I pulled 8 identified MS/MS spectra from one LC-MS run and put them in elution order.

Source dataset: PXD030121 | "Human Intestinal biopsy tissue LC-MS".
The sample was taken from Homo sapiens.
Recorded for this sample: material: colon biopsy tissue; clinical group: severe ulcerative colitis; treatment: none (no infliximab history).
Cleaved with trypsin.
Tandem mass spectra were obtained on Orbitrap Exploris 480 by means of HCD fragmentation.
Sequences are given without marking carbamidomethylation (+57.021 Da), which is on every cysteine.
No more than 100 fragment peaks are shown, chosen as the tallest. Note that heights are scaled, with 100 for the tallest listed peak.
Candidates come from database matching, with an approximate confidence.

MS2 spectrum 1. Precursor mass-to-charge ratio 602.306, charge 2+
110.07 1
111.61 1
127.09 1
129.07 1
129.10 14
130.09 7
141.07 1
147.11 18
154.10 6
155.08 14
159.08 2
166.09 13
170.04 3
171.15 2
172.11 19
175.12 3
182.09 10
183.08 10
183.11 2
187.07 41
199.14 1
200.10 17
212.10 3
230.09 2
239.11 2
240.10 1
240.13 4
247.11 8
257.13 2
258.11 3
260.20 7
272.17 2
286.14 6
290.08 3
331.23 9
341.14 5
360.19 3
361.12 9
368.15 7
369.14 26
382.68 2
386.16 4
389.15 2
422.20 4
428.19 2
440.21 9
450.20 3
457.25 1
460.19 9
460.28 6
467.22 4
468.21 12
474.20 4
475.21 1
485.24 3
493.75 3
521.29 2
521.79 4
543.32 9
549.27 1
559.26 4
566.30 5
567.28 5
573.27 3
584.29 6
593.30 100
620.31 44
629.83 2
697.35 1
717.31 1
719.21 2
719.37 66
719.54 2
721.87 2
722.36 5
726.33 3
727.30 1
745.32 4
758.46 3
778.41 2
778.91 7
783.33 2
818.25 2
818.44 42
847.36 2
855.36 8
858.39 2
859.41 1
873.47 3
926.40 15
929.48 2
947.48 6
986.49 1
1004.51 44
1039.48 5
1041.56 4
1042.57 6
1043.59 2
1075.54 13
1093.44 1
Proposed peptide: QAGEVVCEAIK
Confidence: 99%
Could also be: none in contention
Elemental formula: C50H86N14O18S | Bond coverage: 10 of 10 | Precursor neutral mass: 1202.597 Da
Peak labels: [(593.30, "precursor-18^2"), (719.37, "y6"), (1004.51, "y9"), (620.31, "y5"), (818.44, "y7"), (187.07, "GE internal"), (369.14, "b4-17"), (172.11, "a2"), (147.11, "y1"), (200.10, "b2"), (926.40, "b9-18"), (129.10, "y1-18"), (1075.54, "y10"), (468.21, "b5-17"), (182.09, "b2-18"), (183.08, "b2-17"), (361.12, "CEA internal"), (460.19, "VCEA internal"), (331.23, "y3"), (855.36, "b8-18"), (260.20, "y2"), (130.09, "y1-17"), (368.15, "b4-18"), (947.48, "y8"), (286.14, "GEV internal"), (460.28, "y4"), (567.28, "b6-17"), (1039.48, "b10-18"), (566.30, "b6-18"), (467.22, "b5-18"), (386.16, "b4"), (474.20, "CEAI internal"), (485.24, "b5"), (493.75, "y9-18^2"), (258.11, "AGE internal"), (290.08, "CE internal"), (360.19, "y6^2"), (726.33, "b7-18"), (257.13, "b3"), (929.48, "y8-18"), (389.15, "VCE internal"), (159.08, "GE-28 internal"), (171.15, "VV-28 internal"), (239.11, "b3-18"), (199.14, "VV internal"), (129.07, "AG internal"), (240.10, "b3-17"), (986.49, "y9-18"), (727.30, "b7-17")]

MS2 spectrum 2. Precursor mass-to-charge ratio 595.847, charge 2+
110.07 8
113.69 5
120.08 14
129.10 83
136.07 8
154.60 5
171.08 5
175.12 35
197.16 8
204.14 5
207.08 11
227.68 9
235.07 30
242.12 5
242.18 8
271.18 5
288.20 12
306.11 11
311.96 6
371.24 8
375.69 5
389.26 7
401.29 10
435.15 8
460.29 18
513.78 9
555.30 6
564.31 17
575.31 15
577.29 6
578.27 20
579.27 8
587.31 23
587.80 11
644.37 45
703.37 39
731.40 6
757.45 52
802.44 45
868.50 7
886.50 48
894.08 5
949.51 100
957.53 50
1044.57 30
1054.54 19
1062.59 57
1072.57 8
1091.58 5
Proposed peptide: KLFVQDLATR
Confidence: 99%
Could also be: none in contention
Elemental formula: C54H91N15O15 | Bond coverage: 7 of 9 | Precursor neutral mass: 1189.679 Da
Peak labels: [(949.51, "y8"), (1062.59, "y9"), (802.44, "y7"), (703.37, "y6"), (175.12, "y1"), (1044.57, "y9-18"), (460.29, "y4"), (575.31, "y5"), (120.08, "imm. F"), (242.18, "b2"), (371.24, "b3-18"), (389.26, "b3"), (731.40, "b6")]
Probably co-isolated: M[Oxidation]SAEINEIIR (2+), giving b2 235.07, y2 288.20, b3 306.11, y3 401.29, b4 435.15, y5 644.37, y6 757.45, y7 886.50, y8 957.53

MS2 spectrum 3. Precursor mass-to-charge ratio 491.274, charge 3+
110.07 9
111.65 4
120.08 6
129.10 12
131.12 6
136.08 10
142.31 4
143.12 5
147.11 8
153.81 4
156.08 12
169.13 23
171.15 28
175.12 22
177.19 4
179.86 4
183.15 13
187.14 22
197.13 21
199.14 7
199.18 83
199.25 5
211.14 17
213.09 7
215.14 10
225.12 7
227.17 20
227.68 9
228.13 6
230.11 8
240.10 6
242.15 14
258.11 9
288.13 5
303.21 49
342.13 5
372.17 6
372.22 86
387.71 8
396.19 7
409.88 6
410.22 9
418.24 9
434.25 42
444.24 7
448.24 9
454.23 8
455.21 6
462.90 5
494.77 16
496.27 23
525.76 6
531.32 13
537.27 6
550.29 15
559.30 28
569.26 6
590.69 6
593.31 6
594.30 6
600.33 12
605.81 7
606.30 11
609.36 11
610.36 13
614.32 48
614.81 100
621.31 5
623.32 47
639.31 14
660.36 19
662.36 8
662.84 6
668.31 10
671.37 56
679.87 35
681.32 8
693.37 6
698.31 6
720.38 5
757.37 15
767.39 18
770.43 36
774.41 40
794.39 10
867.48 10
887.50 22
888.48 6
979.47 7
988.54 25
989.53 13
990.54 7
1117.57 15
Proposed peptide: ILQETLNELDKR
Confidence: 99%
Could also be: none in contention
Elemental formula: C63H110N18O22 | Bond coverage: 11 of 11 | Precursor neutral mass: 1470.800 Da
Peak labels: [(614.81, "y10-17^2"), (199.18, "a2"), (303.21, "y2"), (614.32, "y10-18^2"), (623.32, "y10^2"), (774.41, "y6"), (679.87, "y11^2"), (559.30, "y9^2"), (988.54, "y8"), (887.50, "y7"), (175.12, "y1"), (187.14, "TL-28 internal"), (197.13, "TL-18 internal"), (227.17, "b2"), (660.36, "y5"), (494.77, "y8^2"), (757.37, "y6-17"), (550.29, "y9-18^2"), (1117.57, "y9"), (242.15, "LQ internal"), (531.32, "y4"), (215.14, "TL internal"), (418.24, "y3"), (258.11, "QE internal"), (387.71, "y6^2"), (230.11, "QE-28 internal"), (444.24, "y7^2"), (240.10, "QE-18 internal"), (228.13, "LN internal")]
Probably co-isolated: LPVALDPGAK (2+), giving y1 147.11, b2 211.14, y4 372.22, y6 600.33, b6 609.36, y7 671.37, y8 770.43

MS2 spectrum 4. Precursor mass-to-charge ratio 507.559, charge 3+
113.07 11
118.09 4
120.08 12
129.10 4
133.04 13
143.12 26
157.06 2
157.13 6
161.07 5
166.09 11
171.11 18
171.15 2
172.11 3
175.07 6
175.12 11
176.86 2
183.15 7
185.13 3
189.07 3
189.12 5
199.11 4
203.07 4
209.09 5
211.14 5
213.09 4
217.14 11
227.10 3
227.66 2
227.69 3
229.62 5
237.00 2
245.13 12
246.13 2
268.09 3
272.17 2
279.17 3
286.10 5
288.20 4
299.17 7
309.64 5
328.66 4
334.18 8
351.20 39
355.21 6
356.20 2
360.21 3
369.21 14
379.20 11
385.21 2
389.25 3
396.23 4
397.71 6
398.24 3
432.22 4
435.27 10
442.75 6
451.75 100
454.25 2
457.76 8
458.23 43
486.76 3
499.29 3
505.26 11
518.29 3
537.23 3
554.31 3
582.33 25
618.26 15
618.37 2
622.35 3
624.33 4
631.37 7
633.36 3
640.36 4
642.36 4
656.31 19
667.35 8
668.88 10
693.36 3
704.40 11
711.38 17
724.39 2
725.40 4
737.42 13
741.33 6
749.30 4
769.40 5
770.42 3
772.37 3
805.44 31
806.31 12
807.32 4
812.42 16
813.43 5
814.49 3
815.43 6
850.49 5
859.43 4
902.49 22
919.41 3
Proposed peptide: GMDQGLLGMCPGER
Confidence: 90%
Could also be: none in contention
Elemental formula: C60H101N19O21S3 | Bond coverage: 6 of 13 | Precursor neutral mass: 1519.655 Da
Peak labels: [(458.23, "y4"), (618.26, "y5"), (133.04, "imm. C(cam)"), (175.12, "y1"), (309.64, "y5^2"), (229.62, "y4^2"), (161.07, "a2"), (749.30, "y6"), (772.37, "b8"), (189.07, "b2"), (919.41, "y8")]

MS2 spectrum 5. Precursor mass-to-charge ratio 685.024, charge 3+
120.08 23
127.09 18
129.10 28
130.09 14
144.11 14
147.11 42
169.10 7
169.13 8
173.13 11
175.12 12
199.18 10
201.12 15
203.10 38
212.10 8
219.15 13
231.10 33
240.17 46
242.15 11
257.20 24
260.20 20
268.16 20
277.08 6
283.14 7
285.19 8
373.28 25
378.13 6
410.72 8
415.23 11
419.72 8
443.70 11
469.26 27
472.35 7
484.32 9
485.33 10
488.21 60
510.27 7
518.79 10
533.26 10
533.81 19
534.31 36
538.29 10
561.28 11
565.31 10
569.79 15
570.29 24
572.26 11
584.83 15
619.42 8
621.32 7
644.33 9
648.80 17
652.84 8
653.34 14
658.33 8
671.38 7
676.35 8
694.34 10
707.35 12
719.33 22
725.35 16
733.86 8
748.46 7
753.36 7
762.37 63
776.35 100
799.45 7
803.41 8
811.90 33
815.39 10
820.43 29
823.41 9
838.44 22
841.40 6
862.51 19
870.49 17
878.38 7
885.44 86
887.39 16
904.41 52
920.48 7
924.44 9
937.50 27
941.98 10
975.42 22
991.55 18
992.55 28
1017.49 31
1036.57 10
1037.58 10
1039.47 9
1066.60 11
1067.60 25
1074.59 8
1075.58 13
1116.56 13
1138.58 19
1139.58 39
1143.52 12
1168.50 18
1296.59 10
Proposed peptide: NPAVQAGSIVVLQGGEETQR
Confidence: 99%
Could also be: none in contention
Elemental formula: C86H145N27O31 | Bond coverage: 12 of 19 | Precursor neutral mass: 2052.050 Da
Peak labels: [(776.35, "y7"), (904.41, "y8"), (1017.49, "y9"), (820.43, "b9-18"), (937.50, "b10"), (838.44, "b9"), (719.33, "y6"), (268.16, "PAV internal"), (725.35, "b8"), (887.39, "y8-17"), (1116.56, "y10"), (707.35, "b8-18"), (175.12, "y1"), (443.70, "y8-18^2"), (1037.58, "b11+i"), (1036.57, "b11"), (533.26, "y4"), (212.10, "b2"), (510.27, "b5"), (283.14, "b3"), (920.48, "b10-17")]
Probably co-isolated: TEM[Oxidation]ENEFVLIK (2+), giving y1 147.11, b2 231.10, y2 260.20, y3 373.28, b3 378.13, y4 472.35, y5 619.42, y6 748.46, y7 862.51, y9 1138.58

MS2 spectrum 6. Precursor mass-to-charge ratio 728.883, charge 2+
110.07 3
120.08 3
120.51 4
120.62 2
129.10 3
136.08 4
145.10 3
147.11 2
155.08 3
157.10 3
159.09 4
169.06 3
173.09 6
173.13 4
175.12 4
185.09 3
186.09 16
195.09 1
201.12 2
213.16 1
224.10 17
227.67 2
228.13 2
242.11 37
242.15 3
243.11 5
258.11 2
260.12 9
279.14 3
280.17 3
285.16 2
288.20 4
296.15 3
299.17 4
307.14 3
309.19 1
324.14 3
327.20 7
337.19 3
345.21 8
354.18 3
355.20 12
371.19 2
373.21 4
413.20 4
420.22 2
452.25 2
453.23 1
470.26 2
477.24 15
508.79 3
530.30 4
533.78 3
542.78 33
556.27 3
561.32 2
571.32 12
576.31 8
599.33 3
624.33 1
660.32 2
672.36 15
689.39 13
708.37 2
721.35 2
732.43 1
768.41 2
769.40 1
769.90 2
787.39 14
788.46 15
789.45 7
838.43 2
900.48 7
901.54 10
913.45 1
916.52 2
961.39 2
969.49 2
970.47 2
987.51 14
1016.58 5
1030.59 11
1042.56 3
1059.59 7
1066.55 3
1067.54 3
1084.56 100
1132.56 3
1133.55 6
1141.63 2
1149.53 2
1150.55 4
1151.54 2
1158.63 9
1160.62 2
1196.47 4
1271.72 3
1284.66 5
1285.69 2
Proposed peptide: ATSLPSLDTPGELR
Confidence: 99%
Could also be: none in contention
Elemental formula: C62H105N17O23 | Bond coverage: 10 of 13 | Precursor neutral mass: 1455.751 Da
Peak labels: [(1084.56, "y10"), (242.11, "b3-18"), (542.78, "y10^2"), (672.36, "y6"), (787.39, "y7"), (987.51, "y9"), (355.20, "b4-18"), (571.32, "y5"), (260.12, "b3"), (345.21, "a4"), (900.48, "y8"), (173.09, "b2"), (1284.66, "y12"), (175.12, "y1"), (413.20, "PSLD internal"), (173.13, "SL-28 internal"), (373.21, "b4"), (288.20, "y2"), (145.10, "a2"), (533.78, "y10-18^2"), (155.08, "b2-18"), (1067.54, "y10-17"), (1066.55, "y10-18"), (157.10, "PS-28 internal"), (185.09, "PS internal"), (599.33, "y11^2"), (452.25, "b5-18"), (201.12, "SL internal"), (969.49, "y9-18"), (970.47, "y9-17"), (470.26, "b5")]
Probably co-isolated: GQIQEIVLVGGSTR (2+), giving b2 186.09, b3 299.17, y4 420.22, y5 477.24, b5 556.27, y6 576.31, y7 689.39, y8 788.46, y9 901.54, y10 1030.59, y12 1271.72

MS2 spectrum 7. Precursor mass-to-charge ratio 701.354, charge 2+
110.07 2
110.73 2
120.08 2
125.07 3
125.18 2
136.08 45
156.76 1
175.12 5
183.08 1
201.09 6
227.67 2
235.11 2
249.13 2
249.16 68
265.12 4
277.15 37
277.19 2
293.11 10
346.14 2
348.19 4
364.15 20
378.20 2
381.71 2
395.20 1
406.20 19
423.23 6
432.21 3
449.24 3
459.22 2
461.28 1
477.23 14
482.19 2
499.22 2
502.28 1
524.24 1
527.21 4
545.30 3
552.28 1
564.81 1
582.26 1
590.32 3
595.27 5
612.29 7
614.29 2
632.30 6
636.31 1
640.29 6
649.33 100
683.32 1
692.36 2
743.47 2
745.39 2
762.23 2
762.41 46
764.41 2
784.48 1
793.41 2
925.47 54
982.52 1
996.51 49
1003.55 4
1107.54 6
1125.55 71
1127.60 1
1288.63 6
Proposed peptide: LYEAYLPETFR
Confidence: 99%
Could also be: none in contention
Elemental formula: C67H96N14O19 | Bond coverage: 9 of 10 | Precursor neutral mass: 1400.693 Da
Peak labels: [(649.33, "y5"), (1125.55, "y9"), (249.16, "a2"), (925.47, "y7"), (996.51, "y8"), (762.41, "y6"), (136.08, "imm. Y"), (277.15, "b2"), (364.15, "YEA internal"), (406.20, "b3"), (477.23, "b4"), (293.11, "YE internal"), (1288.63, "y10"), (1107.54, "y9-18"), (423.23, "y3"), (640.29, "b5"), (632.30, "y5-17"), (201.09, "EA internal"), (175.12, "y1"), (348.19, "AYL internal"), (527.21, "YEAY internal"), (265.12, "YE-28 internal"), (449.24, "a4"), (346.14, "YEA-18 internal"), (235.11, "AY internal"), (381.71, "y6^2"), (378.20, "a3"), (745.39, "y6-17"), (120.08, "imm. F"), (459.22, "b4-18"), (183.08, "EA-18 internal"), (552.28, "y4")]

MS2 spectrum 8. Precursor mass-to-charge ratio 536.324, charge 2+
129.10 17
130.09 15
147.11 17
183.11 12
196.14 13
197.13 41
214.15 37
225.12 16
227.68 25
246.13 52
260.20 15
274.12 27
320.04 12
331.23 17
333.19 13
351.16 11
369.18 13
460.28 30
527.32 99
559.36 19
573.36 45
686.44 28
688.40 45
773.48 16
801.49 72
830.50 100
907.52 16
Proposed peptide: QLGSLIEALK
Confidence: 99%
Could also be: none in contention
Elemental formula: C48H86N12O15 | Bond coverage: 8 of 9 | Precursor neutral mass: 1070.633 Da
Peak labels: [(830.50, "y8"), (527.32, "precursor-18^2"), (573.36, "y5"), (214.15, "a2"), (460.28, "y4"), (686.44, "y6"), (147.11, "y1"), (129.10, "y1-18"), (331.23, "y3"), (907.52, "b9-18"), (225.12, "b2-17"), (773.48, "y7"), (260.20, "y2"), (130.09, "y1-17"), (369.18, "b4-17")]